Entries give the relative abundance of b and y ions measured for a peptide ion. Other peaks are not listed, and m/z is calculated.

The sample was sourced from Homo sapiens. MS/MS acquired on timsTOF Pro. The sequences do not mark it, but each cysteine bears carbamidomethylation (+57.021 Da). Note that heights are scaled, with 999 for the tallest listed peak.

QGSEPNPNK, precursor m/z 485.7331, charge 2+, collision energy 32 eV
273.119 (686) [b(3)+]
613.258 (599) [b(6)+]
698.347 (999) [y(6)+]
785.379 (634) [y(7)+]
842.400 (539) [y(8)+]

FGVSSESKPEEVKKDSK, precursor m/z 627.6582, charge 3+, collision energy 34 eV
605.362 (267) [y(5)+]
637.851 (380) [y(11)++]
702.372 (999) [y(12)++]
704.430 (689) [y(6)+]
789.404 (816) [y(14)++]
833.473 (359) [y(7)+]
838.939 (654) [y(15)++]
867.449 (739) [y(16)++]
867.931 (91) [b(16)++]
1059.568 (338) [y(9)+]
1177.537 (63) [b(11)+]

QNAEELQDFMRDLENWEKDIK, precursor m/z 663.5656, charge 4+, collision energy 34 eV
260.197 (623) [y(2)+]
314.146 (636) [b(3)+]
375.224 (395) [y(3)+]
443.188 (604) [b(4)+]
503.319 (643) [y(4)+]
572.231 (216) [b(5)+]
632.361 (395) [y(5)+]
818.441 (235) [y(6)+]
862.427 (407) [y(13)++]
919.941 (535) [y(14)++]
928.401 (204) [b(8)+]
983.970 (426) [y(15)++]
1040.512 (999) [y(16)++]
1169.555 (452) [y(18)++]

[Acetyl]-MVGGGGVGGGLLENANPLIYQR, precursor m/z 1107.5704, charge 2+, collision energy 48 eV
303.178 (194) [y(2)+]
330.148 (302) [b(3)+]
387.170 (376) [b(4)+]
444.191 (306) [b(5)+]
466.241 (736) [y(3)+]
501.213 (302) [b(6)+]
579.325 (314) [y(4)+]
600.281 (290) [b(7)+]
657.302 (194) [b(8)+]
692.409 (275) [y(5)+]
714.324 (225) [b(9)+]
771.345 (256) [b(10)+]
789.462 (999) [y(6)+]
884.429 (318) [b(11)+]
903.505 (39) [y(7)+]
974.542 (135) [y(8)+]
997.514 (252) [b(12)+]
1088.585 (240) [y(9)+]
1126.556 (225) [b(13)+]
1217.627 (170) [y(10)+]
1311.636 (263) [b(15)+]
1330.711 (155) [y(11)+]
1425.679 (124) [b(16)+]
1557.838 (325) [y(14)+]
1614.860 (35) [y(15)+]

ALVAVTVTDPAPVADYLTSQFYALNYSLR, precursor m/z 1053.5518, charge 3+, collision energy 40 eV
284.197 (439) [b(3)+]
288.203 (579) [y(2)+]
355.234 (471) [b(4)+]
454.302 (535) [b(5)+]
538.298 (146) [y(4)+]
555.350 (369) [b(6)+]
637.830 (757) [y(10)++]
652.341 (999) [y(5)+]
654.419 (388) [b(7)+]
681.346 (757) [y(11)++]
731.870 (369) [y(12)++]
755.466 (185) [b(8)+]
765.425 (331) [y(6)+]
788.412 (528) [y(13)++]
836.462 (725) [y(7)+]
869.944 (668) [y(14)++]
870.493 (560) [b(9)+]
999.526 (261) [y(8)+]
1038.583 (592) [b(11)+]
1096.555 (541) [y(19)++]
1145.081 (948) [y(20)++]
1146.594 (433) [y(9)+]
1202.595 (363) [y(21)++]
1234.704 (57) [b(13)+]
1253.118 (732) [y(22)++]
1305.741 (146) [b(14)+]
1361.685 (293) [y(11)+]
1462.733 (445) [y(12)+]

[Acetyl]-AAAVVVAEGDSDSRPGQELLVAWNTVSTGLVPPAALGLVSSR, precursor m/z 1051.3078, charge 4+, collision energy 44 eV
256.129 (215) [b(3)+]
262.151 (75) [y(2)+]
349.183 (149) [y(3)+]
355.198 (608) [b(4)+]
454.266 (586) [b(5)+]
485.788 (186) [y(10)++]
534.314 (999) [y(11)++]
553.334 (483) [b(6)+]
561.336 (118) [y(5)+]
583.848 (202) [y(12)++]
618.357 (291) [y(6)+]
624.372 (421) [b(7)+]
731.441 (94) [y(7)+]
734.357 (75) [b(15)++]
753.414 (61) [b(8)+]
802.478 (30) [y(8)+]
810.436 (34) [b(9)+]
873.515 (104) [y(9)+]
891.419 (126) [b(18)++]
947.961 (101) [b(19)++]
970.568 (80) [y(10)+]
1004.503 (104) [b(20)++]
1012.495 (14) [b(11)+]
1013.060 (136) [y(20)++]
1048.579 (135) [y(21)++]
1054.037 (75) [b(21)++]
1067.621 (842) [y(11)+]
1166.689 (99) [y(12)+]
1279.773 (58) [y(13)+]
1290.141 (101) [b(25)++]
1336.795 (43) [y(14)+]
1370.655 (91) [b(14)+]
1437.842 (82) [y(15)+]

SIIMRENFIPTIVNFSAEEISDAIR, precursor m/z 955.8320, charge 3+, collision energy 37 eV
314.207 (786) [b(3)+]
359.240 (532) [y(3)+]
474.267 (614) [y(4)+]
496.255 (811) [b(8)++]
552.797 (819) [b(9)++]
561.299 (999) [y(5)+]
601.349 (180) [b(5)+]
619.307 (761) [y(11)++]
674.383 (319) [y(6)+]
708.389 (802) [b(12)++]
725.862 (647) [y(13)++]
730.392 (459) [b(6)+]
757.924 (508) [b(13)++]
782.404 (688) [y(14)++]
803.426 (631) [y(7)+]
844.435 (262) [b(7)+]
881.455 (475) [y(16)++]
888.479 (90) [b(15)++]
931.995 (819) [b(16)++]
932.468 (385) [y(8)+]
991.503 (761) [b(8)+]
1003.505 (532) [y(9)+]
1090.537 (442) [y(10)+]
1096.556 (614) [b(19)++]
1104.587 (516) [b(9)+]
1201.640 (246) [b(10)+]
1415.771 (459) [b(12)+]
1450.717 (524) [y(13)+]

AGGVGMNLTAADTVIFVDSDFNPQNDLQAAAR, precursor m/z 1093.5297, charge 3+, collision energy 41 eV
317.193 (725) [y(3)+]
388.230 (495) [y(4)+]
516.289 (548) [y(5)+]
542.281 (787) [y(10)++]
744.400 (530) [y(7)+]
773.866 (566) [y(14)++]
801.392 (813) [b(9)+]
858.443 (813) [y(8)+]
943.467 (999) [b(11)+]
954.448 (813) [y(17)++]
986.501 (486) [y(9)+]
1010.990 (186) [y(18)++]
1058.494 (495) [b(12)+]
1083.554 (442) [y(10)+]
1344.666 (584) [y(12)+]
1346.664 (548) [y(25)++]

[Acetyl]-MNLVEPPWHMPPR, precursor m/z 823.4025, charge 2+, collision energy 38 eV
500.254 (999) [b(4)+]
500.265 (513) [y(4)+]
637.324 (376) [y(5)+]
823.402 (58) [b(7)+]
823.403 (513) [y(6)+]
1146.540 (480) [b(9)+]
1146.551 (642) [y(9)+]

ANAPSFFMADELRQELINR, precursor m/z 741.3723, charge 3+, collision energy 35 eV
585.833 (913) [y(9)++]
643.347 (758) [y(10)++]
744.385 (706) [y(12)++]
817.920 (904) [y(13)++]
891.454 (999) [y(14)++]
934.970 (491) [y(15)++]
983.496 (827) [y(16)++]
1019.015 (603) [y(17)++]
1170.659 (439) [y(9)+]

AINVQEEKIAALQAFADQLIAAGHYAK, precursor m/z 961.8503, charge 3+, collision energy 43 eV
398.240 (784) [b(4)+]
536.301 (999) [y(10)++]
575.294 (663) [y(5)+]
646.331 (588) [y(6)+]
717.368 (551) [y(7)+]
740.412 (663) [b(14)++]
784.384 (233) [b(7)+]
830.452 (373) [y(8)+]
943.536 (635) [y(9)+]
1243.656 (476) [y(23)++]
1280.721 (514) [b(12)+]
1475.764 (411) [y(14)+]

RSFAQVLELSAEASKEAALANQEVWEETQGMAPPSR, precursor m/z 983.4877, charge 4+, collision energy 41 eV
456.257 (736) [y(4)+]
527.294 (999) [y(5)+]
689.373 (593) [b(6)+]
809.433 (834) [b(15)++]
944.462 (768) [y(9)+]
1001.534 (549) [b(19)++]
1487.695 (790) [y(13)+]

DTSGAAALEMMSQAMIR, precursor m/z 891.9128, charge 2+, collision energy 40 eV
419.243 (432) [y(3)+]
432.173 (502) [b(5)+]
490.281 (265) [y(4)+]
503.210 (448) [b(6)+]
574.247 (999) [b(7)+]
687.331 (659) [b(8)+]
705.371 (454) [y(6)+]
816.373 (297) [b(9)+]
836.412 (394) [y(7)+]
947.414 (545) [b(10)+]
967.452 (437) [y(8)+]
1078.454 (421) [b(11)+]
1096.495 (113) [y(9)+]
1209.579 (248) [y(10)+]
1280.616 (194) [y(11)+]

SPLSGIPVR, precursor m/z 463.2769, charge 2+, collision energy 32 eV
274.187 (344) [y(2)+]
371.240 (301) [y(3)+]
385.208 (141) [b(4)+]
484.324 (402) [y(4)+]
541.346 (238) [y(5)+]
628.378 (999) [y(6)+]
652.366 (26) [b(7)+]
741.462 (683) [y(7)+]